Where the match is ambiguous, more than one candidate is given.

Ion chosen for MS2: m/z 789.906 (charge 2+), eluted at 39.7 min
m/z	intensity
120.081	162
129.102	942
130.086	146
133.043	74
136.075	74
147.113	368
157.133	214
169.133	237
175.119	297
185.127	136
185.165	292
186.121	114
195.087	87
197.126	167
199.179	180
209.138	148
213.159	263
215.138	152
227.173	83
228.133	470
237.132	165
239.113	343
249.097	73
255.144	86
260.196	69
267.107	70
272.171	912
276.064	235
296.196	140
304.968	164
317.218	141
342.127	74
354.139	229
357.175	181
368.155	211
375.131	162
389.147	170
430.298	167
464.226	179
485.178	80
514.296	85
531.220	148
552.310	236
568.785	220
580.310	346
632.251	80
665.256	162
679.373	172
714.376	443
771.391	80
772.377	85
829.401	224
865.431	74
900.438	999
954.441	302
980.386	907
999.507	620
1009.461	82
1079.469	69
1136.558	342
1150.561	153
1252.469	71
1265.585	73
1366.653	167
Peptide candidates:
- VLTEHVADAELEPR (prob. 99%)
Molecular formula: C68H111N19O24
Calculated mass: 1577.8049 Da
Intensity explained: 43%
Cleavages seen: 9 of 13
Protein: 5-hydroxymethyl-dUMP N-hydrolase (Dnph1, Q80VJ3)
Protein's organism: Mus musculus
Precursor neutral mass: 1577.797 Da
Order taken from the database: V1-L2, T3-E4, A9-E10, L11-E12
Assignments: 900.438: y8; 272.171: y2; 999.507: y9; 714.376: y6; 580.310: b5; 1136.558: y10; 175.119: y1; 185.165: a2; 213.159: b2; 552.310: a5; 829.401: y7; 568.785: y10^2; 368.155: internal-TEH; 357.175: internal-VADA; 679.373: b6; 1366.653: y12; 296.196: b3-H2O; 255.144: y2-NH3; 514.296: y4; 865.431: b8

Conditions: Taxonomy: Mus musculus. Experimental condition: material: male germ cells; fraction: fraction 1. The digest was prepared with trypsin. Peptides were fragmented with HCD and the spectra were recorded on Q Exactive HF.